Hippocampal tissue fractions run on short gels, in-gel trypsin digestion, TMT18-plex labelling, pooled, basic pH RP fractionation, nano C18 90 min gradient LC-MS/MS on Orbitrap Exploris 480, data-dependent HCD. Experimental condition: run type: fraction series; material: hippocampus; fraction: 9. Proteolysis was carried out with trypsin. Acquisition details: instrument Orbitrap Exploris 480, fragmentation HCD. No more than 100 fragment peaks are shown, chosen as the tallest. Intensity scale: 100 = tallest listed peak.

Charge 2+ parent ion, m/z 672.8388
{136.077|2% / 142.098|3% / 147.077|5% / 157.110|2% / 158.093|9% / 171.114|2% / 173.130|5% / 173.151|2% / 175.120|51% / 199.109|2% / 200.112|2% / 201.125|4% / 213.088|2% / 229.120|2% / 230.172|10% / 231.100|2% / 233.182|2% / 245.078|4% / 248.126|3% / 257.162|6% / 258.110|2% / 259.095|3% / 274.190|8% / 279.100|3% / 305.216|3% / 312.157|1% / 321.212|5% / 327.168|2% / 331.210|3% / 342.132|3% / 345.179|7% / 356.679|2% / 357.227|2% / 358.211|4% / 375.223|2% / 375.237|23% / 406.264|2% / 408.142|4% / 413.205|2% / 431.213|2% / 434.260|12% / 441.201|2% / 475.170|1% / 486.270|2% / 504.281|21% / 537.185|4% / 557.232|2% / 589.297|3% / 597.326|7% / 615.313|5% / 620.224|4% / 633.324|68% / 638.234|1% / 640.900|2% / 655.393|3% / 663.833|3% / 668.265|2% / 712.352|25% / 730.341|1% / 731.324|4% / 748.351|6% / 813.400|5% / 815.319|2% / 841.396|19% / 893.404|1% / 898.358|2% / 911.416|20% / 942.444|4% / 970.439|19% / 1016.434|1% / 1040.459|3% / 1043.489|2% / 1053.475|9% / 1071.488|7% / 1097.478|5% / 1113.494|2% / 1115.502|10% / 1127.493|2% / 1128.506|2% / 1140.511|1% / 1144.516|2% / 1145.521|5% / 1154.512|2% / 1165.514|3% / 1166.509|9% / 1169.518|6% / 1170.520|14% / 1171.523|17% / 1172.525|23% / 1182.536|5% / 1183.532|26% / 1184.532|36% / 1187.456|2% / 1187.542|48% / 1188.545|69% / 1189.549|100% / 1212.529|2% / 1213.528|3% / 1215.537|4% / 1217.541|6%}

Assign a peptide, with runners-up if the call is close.
(+304.21)-EYDEETVR (confidence 0.99)

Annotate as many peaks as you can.
136.077,imm(Y)
157.110,y1-H2O
158.093,y1-NH3
175.120,y1
257.162,y2-NH3
274.190,y2
305.216,intact tag
357.227,y3-H2O
358.211,y3-NH3
375.237,y3
406.264,a1
408.142,int(YDE)
434.260,b1
475.170,int(DEET)
486.270,y4-H2O
504.281,y4
537.185,int(YDEE)
597.326,b2
615.313,y5-H2O
633.324,y5
663.833,parent-H2O++
712.352,b3
730.341,y6-H2O
731.324,y6-NH3
748.351,y6
813.400,a4
841.396,b4
893.404,y7-H2O
911.416,y7
942.444,a5
970.439,b5
1043.489,a6
1053.475,b6-H2O
1071.488,b6

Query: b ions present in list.
b1, b2, b3, b4, b5 and b6.